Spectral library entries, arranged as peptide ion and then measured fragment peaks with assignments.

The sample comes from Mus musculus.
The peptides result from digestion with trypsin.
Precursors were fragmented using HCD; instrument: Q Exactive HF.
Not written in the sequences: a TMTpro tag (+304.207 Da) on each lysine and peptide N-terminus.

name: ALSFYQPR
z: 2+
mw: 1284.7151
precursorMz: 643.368
peak_mz: [112.088, 115.087, 120.081, 136.076, 140.082, 158.093, 175.119, 230.171, 255.146, 272.172, 292.130, 305.214, 348.257, 366.178, 376.253, 400.231, 489.336, 508.343, 558.359, 576.370, 664.388, 695.444, 705.430, 710.364, 723.439, 797.396, 858.508, 886.504, 910.481, 1014.560, 1056.562, 1107.563, 1111.582, 1112.578, 1113.584, 1123.595, 1124.591, 1128.601, 1129.604, 1129.683]
i: [80, 71, 132, 323, 82, 94, 92, 138, 396, 310, 82, 93, 77, 85, 168, 74, 140, 78, 106, 196, 64, 77, 105, 84, 322, 98, 87, 198, 127, 72, 125, 88, 106, 119, 127, 174, 630, 843, 999, 73]
label: ["Imm-R-NH3", null, "Imm-F", "Imm-Y", null, "y1-NH3", "y1", null, "y2-NH3", "y2", "internal YQ", "intact tag", "a1", null, "b1", "y3", "b2", null, "b3-H2O", "b3", null, "a4", "b4-H2O", "y5", "b4", "y6", "a5", "b5", "y7", "b6", null, null, null, null, null, null, null, null, null, null]
Probability correct: 99%

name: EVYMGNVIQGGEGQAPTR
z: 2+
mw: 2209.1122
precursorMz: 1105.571
peak_mz: [175.120, 230.171, 305.215, 313.188, 356.194, 373.221, 406.264, 427.232, 434.259, 444.259, 505.333, 533.329, 629.340, 668.398, 696.393, 799.440, 815.406, 827.435, 872.427, 884.457, 970.505, 983.460, 998.500, 1000.486, 1097.061, 1097.567, 1113.571, 1210.654, 1212.639, 1326.683, 1383.705, 1514.746, 1677.810, 1776.879, 2035.985, 2037.987, 2048.996, 2049.995, 2053.004, 2054.006]
i: [154, 170, 94, 46, 251, 194, 205, 89, 999, 121, 163, 550, 497, 141, 472, 49, 85, 178, 292, 98, 64, 74, 273, 213, 53, 245, 254, 91, 108, 71, 284, 192, 215, 148, 54, 81, 167, 233, 164, 263]
label: ["y1", null, "intact tag", null, "y3-NH3", "y3", "a1", "y4-NH3", "b1", "y4", "a2", "b2", "y6", "a3", "b3", "a4", "y8", "b4", "y9", "b5", "a6", "y10-NH3", "b6", "y10", "prec-NH3++", "b7", "y11", "b8", "y12", "y13", "y14", "y15", "y16", "y17", null, null, null, null, null, null]
Probability correct: 99%

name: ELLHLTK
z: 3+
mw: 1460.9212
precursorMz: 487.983
peak_mz: [110.072, 120.081, 166.062, 175.119, 221.129, 223.045, 223.156, 230.171, 233.181, 251.151, 292.103, 293.099, 297.119, 305.214, 321.210, 364.234, 385.249, 388.288, 399.247, 401.760, 406.263, 434.258, 451.321, 519.348, 534.358, 547.343, 552.369, 632.432, 647.444, 660.427, 665.454, 689.454, 769.492, 797.487, 802.512, 815.513, 816.513, 819.527, 820.529, 821.533]
i: [999, 18, 14, 48, 17, 20, 66, 55, 15, 77, 27, 33, 20, 44, 72, 21, 36, 22, 72, 17, 22, 270, 119, 49, 19, 462, 322, 88, 19, 583, 155, 15, 25, 31, 30, 21, 27, 17, 20, 42]
label: ["Imm-H", null, null, null, null, null, "internal LH-CO", null, null, "internal LH", null, null, null, "intact tag", null, "internal LLH", null, null, "b4++", "y4++", "a1", "b1", "y1", "a2", "y2-H2O", "b2", "y2", "a3", "y3-H2O", "b3", "y3", null, "a4", "b4", "y4", null, null, null, null, null]
Probability correct: 99%

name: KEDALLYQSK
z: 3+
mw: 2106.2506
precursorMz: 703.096
peak_mz: [110.072, 136.076, 175.120, 230.171, 233.181, 305.216, 355.255, 355.266, 388.290, 451.322, 491.299, 505.334, 526.317, 526.818, 538.355, 569.363, 582.861, 583.361, 625.907, 639.402, 639.903, 649.389, 666.414, 668.396, 799.378, 821.454, 829.480, 942.564, 973.572, 974.074, 977.079, 981.593, 1005.579, 1055.648, 1126.683, 1165.713, 1215.588, 1278.802, 1421.096, 1784.990]
i: [596, 210, 120, 512, 265, 314, 84, 107, 243, 702, 999, 228, 90, 779, 866, 278, 91, 915, 92, 88, 806, 291, 452, 388, 86, 95, 689, 298, 119, 218, 122, 270, 114, 83, 258, 212, 331, 100, 84, 84]
label: [null, "Imm-Y", null, null, null, "intact tag", null, null, null, "y1", "b3++", null, null, "b4++", "y2", null, null, "b5++", null, null, "b6++", "y3-NH3", "y3", null, null, null, "y4", "y5", null, null, null, "b3", null, "y6", "y7", "b5", null, "b6", null, null]
Probability correct: 99%

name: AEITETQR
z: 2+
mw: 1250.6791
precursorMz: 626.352
peak_mz: [110.072, 112.088, 175.120, 230.171, 286.152, 303.179, 305.216, 356.135, 376.253, 404.227, 451.322, 505.296, 522.360, 561.785, 572.214, 589.315, 618.382, 673.261, 683.244, 701.256, 719.431, 729.252, 747.403, 772.295, 800.288, 801.292, 876.447, 1073.527, 1077.469, 1078.548, 1079.550, 1090.467, 1090.560, 1091.555, 1094.481, 1094.564, 1095.483, 1095.568, 1096.486, 1096.573]
i: [213, 52, 363, 190, 50, 50, 65, 65, 119, 238, 266, 213, 267, 107, 330, 49, 111, 305, 102, 999, 125, 558, 196, 108, 112, 119, 114, 48, 60, 59, 174, 63, 264, 352, 123, 334, 144, 501, 146, 619]
label: [null, "Imm-R-NH3", "y1", null, "y2-NH3", "y2", "intact tag", null, "b1", "y3", null, "b2", null, null, null, null, "b3", null, null, null, "b4", null, "y6", null, null, null, "y7", null, null, null, null, null, null, null, null, null, null, null, null, null]
Probability correct: 99%